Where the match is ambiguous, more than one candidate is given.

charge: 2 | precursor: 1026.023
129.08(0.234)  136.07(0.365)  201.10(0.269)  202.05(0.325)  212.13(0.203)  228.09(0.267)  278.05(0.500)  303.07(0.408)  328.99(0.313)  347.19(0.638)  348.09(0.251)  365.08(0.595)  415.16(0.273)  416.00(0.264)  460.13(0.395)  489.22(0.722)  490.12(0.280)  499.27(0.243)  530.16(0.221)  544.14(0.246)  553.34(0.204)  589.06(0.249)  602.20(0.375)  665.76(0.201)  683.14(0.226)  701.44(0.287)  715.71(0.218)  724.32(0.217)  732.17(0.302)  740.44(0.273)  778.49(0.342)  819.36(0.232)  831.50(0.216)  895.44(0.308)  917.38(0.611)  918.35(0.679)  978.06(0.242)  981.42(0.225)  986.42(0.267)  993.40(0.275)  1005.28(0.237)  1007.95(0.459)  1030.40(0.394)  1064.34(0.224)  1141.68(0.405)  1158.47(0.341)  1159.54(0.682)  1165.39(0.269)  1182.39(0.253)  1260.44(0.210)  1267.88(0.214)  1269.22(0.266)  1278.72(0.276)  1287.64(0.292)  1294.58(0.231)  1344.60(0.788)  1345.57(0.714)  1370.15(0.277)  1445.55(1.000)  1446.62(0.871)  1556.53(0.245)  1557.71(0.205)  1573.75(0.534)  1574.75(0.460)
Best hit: YNSLQTGEQLSEVISVAGR 99%
Modified residues: none
Chemical formula: C87H143N25O32
Bond coverage: 13 of 18
Peak identities:
129.08(0.234)[?]  136.07(0.365)[?]  201.10(0.269)[?]  202.05(0.325)[?]  212.13(0.203)[?]  228.09(0.267)[?]  278.05(0.500)[b2]  303.07(0.408)[y3]  328.99(0.313)[?]  347.19(0.638)[?]  348.09(0.251)[?]  365.08(0.595)[b3]  415.16(0.273)[?]  416.00(0.264)[?]  460.13(0.395)[b4-H2O]  489.22(0.722)[y5]  490.12(0.280)[y5 isotope]  499.27(0.243)[?]  530.16(0.221)[?]  544.14(0.246)[?]  553.34(0.204)[?]  589.06(0.249)[b5-NH3]  602.20(0.375)[y6]  665.76(0.201)[?]  683.14(0.226)[?]  701.44(0.287)[y7]  715.71(0.218)[?]  724.32(0.217)[?]  732.17(0.302)[?]  740.44(0.273)[?]  778.49(0.342)[?]  819.36(0.232)[?]  831.50(0.216)[?]  895.44(0.308)[?]  917.38(0.611)[y9]  918.35(0.679)[?]  978.06(0.242)[?]  981.42(0.225)[?]  986.42(0.267)[?]  993.40(0.275)[a9]  1005.28(0.237)[?]  1007.95(0.459)[?]  1030.40(0.394)[y10]  1064.34(0.224)[?]  1141.68(0.405)[?]  1158.47(0.341)[y11]  1159.54(0.682)[?]  1165.39(0.269)[?]  1182.39(0.253)[?]  1260.44(0.210)[?]  1267.88(0.214)[?]  1269.22(0.266)[?]  1278.72(0.276)[?]  1287.64(0.292)[y12]  1294.58(0.231)[?]  1344.60(0.788)[y13]  1345.57(0.714)[y13 isotope]  1370.15(0.277)[?]  1445.55(1.000)[y14]  1446.62(0.871)[y14 isotope]  1556.53(0.245)[?]  1557.71(0.205)[?]  1573.75(0.534)[y15]  1574.75(0.460)[y15 isotope]

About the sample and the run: The sample was prepared from Xenopus laevis. Experimental condition: material: egg extract; extract: biotinylated H3.3 N-terminal tail peptide pull-down, streptavidin beads. Digestion of the proteins employed trypsin. Acquisition details: instrument Orbitrap Fusion, fragmentation HCD. Expect fragment mass errors of up to 0.5 m/z.